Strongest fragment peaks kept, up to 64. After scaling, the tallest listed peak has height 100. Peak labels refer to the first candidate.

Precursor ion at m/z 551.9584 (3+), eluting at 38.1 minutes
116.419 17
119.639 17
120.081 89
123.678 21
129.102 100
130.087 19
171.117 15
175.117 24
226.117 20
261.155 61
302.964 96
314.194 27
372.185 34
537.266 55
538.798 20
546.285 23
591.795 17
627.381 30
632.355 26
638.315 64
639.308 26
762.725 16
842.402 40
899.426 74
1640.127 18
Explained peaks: [(261.155, "y2"), (537.266, "y4"), (638.315, "y5"), (842.402, "y7"), (899.426, "y8"), (129.102, "b2^2"), (627.381, "b5"), (314.194, "b5^2"), (130.087, "y1-NH3"), (372.185, "y3-H2O"), (546.285, "prec-NH3^3"), (120.081, "immonium F")]
Assignment: KKIEQQGGFTFENK, 0.99
Modifications: none
Formula: C74H116N20O23
Calculated monoisotopic mass: 1652.8522 Da
Mass error: +0.7 ppm
Bonds covered: 7 of 13
Source protein: Importin-8 (IPO8, O15397)
Location: 1009-1022
Organism: Homo sapiens
Measured neutral mass: 1652.853 Da
Order not fixed by the main ion series: I3-Q5, G8-F9, F11-E12, N13-K14

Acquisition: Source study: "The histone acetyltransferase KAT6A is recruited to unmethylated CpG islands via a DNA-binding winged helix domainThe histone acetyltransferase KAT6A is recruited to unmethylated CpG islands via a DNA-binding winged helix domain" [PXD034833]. Sample: Homo sapiens. Sample conditions: strain: HEK293; material: cells; extract: FLAG immunoprecipitation. Protease: trypsin. Spectra were recorded on Q Exactive HF using HCD fragmentation.